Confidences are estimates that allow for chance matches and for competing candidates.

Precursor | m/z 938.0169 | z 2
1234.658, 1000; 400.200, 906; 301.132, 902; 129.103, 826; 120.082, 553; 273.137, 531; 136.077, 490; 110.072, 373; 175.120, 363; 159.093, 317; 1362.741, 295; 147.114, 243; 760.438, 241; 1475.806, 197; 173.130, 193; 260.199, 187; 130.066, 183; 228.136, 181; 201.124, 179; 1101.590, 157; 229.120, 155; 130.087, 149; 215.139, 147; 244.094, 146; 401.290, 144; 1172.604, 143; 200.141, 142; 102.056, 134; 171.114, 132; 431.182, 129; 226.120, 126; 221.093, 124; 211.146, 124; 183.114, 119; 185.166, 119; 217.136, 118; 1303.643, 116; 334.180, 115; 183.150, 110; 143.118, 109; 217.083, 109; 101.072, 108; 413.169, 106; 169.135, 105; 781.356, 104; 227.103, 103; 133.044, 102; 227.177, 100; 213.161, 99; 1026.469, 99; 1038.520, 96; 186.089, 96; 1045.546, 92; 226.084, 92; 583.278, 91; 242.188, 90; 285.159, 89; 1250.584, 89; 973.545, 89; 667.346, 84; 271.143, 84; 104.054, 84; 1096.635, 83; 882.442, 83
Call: NWVIKPVYDMLDILR [99%]
Calculated mass: 1874.0124 Da; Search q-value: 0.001; Protein match: Nuclear control of ATPase protein 2 (CAALFM_C303510CA, A0A1D8PJP3); Species: Candida albicans; Stretches of unproven order: N1-W2, P6-D9, M10-D12
Fragment ions:
104.05  immonium M
136.08  immonium Y
159.09  immonium W
175.12  y1
185.17  int VI-CO
201.12  int LD-CO
213.16  int VI
227.18  int IL
229.12  int LD
242.19  int IK
273.14  a2
301.13  b2
400.20  b3
401.29  y3
760.44  y6
1234.66  y10
1362.74  y11

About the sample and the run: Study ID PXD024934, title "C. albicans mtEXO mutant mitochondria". Sample organism: Candida albicans. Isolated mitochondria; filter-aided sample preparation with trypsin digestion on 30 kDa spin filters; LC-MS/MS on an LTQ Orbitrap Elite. Sample details: material: isolated mitochondria; extract: FASP trypsin digest. Enzymatic digestion was performed using trypsin. Spectra were recorded on LTQ Orbitrap Elite using HCD fragmentation.